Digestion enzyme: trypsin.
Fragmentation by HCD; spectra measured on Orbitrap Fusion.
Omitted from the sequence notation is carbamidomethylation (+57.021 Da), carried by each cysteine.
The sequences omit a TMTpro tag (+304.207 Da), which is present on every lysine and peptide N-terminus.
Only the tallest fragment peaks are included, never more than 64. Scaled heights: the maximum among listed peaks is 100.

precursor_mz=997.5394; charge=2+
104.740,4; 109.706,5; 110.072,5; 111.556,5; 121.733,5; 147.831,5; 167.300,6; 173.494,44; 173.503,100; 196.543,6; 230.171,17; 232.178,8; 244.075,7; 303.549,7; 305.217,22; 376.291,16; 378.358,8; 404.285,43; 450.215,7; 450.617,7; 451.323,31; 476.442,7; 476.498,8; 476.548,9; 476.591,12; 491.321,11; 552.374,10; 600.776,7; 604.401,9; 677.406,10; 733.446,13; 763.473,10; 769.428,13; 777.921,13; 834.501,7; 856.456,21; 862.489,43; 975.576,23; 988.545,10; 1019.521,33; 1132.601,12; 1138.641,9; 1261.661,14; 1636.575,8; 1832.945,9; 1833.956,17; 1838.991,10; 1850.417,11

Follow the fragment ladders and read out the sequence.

With a charge of 2+, the precursor at m/z 997.5394 amounts to 1993.064 Da as a neutral molecule.

Beginning at water plus a proton (19.018), read the y ions from the C-terminus:
y1 451.323: +432.305 = K(+304.21)
y2 552.374: +101.051 = T
y4 769.428: +217.054 = a mass that would fit C(+57.02) + G
y5 856.456: +87.028 = S
y6 1019.521: +163.065 = Y
y7 1132.601: +113.080 = L/I
y8 1261.661: +129.060 = E
Last y ion to whole peptide (MH+): 732.41 = an unresolved gap

b series, reading in from the N-terminus, initial value a proton (1.007):
b1 404.285: +403.278 = V with the terminal +304.21
b2 491.321: +87.036 = S
b3 604.401: +113.080 = L/I
b4 733.446: +129.045 = E
b5 862.489: +129.043 = E
b6 975.576: +113.087 = L/I
b7 1138.641: +163.065 = Y

So far the sequence reads VSLEELYS(217.054 Da)TK, with masses in place of the unread parts. Read L as L or I.

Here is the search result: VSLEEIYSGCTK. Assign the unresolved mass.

GC(+57.02) accounts for the 217.054 gap (calc. 217.052).
Calculated mass 1993.069 Da; observed 1993.064 Da.

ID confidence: 99%
Explained peaks:
305.217: intact tag
376.291: a1
404.285: b1
451.323: y1
491.321: b2
552.374: y2
604.401: b3
733.446: b4
769.428: y4
856.456: y5
862.489: b5
975.576: b6
988.545: prec-18^2
1019.521: y6
1132.601: y7
1138.641: b7
1261.661: y8